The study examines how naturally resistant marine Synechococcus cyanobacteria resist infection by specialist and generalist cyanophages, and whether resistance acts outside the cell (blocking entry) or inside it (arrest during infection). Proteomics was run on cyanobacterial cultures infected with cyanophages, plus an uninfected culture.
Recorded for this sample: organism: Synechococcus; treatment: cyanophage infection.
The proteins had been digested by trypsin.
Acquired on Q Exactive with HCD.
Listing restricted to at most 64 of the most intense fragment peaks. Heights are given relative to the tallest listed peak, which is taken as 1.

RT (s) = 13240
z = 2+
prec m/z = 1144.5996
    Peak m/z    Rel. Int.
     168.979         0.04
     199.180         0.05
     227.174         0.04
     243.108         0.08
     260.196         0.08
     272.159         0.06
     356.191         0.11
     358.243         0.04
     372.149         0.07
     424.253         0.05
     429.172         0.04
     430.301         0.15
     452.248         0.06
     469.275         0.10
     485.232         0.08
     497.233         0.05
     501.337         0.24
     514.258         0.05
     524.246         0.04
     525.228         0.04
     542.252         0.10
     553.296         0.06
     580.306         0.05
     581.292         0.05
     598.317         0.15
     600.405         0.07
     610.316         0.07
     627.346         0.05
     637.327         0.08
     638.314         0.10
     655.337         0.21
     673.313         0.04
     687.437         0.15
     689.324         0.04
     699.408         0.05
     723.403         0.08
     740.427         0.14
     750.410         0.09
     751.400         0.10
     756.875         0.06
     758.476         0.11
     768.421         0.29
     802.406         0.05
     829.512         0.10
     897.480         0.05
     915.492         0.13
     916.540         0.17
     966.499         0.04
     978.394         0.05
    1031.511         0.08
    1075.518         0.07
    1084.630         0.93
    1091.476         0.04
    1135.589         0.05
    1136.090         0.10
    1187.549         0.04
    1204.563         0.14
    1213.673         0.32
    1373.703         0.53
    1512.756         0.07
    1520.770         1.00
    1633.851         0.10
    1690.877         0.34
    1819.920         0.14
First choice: LLGGQEGIFC(+57.02)EPASAASVAGLLK
Estimated probability: 0.99
Other contenders: none close
Elemental formula: C101H166N26O32S | Calculated mass: 2287.1882 Da | Precursor error: -1.6 ppm | Explained intensity: 85% | Backbone bonds with an ion: 16 of 22 | Neutral mass: 2287.185 Da | Residues whose order the peaks leave open: G3-Q5, P12-A13, G20-L21, L22-K23
Matched peaks: 1520.770 = y15; 1084.630 = y12; 1373.703 = y14; 1690.877 = y17; 1213.673 = y13; 768.421 = b8; 501.337 = y5; 655.337 = b7; 916.540 = y10; 687.437 = y7; 598.317 = b6; 430.301 = y4; 740.427 = a8; 1819.920 = y18; 1204.563 = b11; 915.492 = b9; 758.476 = y8; 356.191 = int LGGQ; 1633.851 = y16; 829.512 = y9; 469.275 = b5; 638.314 = b7-NH3; 751.400 = b8-NH3; 1136.090 = prec-NH3++; 750.410 = b8-H2O; 637.327 = b7-H2O; 485.232 = int PASAAS; 1031.511 = y21++; 260.196 = y2; 243.108 = int GGQ; 1075.518 = b10; 600.405 = y6; 372.149 = int GGQE; 452.248 = b5-NH3; 1135.589 = prec-H2O++; 627.346 = a7; 580.306 = b6-H2O; 581.292 = b6-NH3; 897.480 = b9-H2O; 199.180 = a2; 227.174 = b2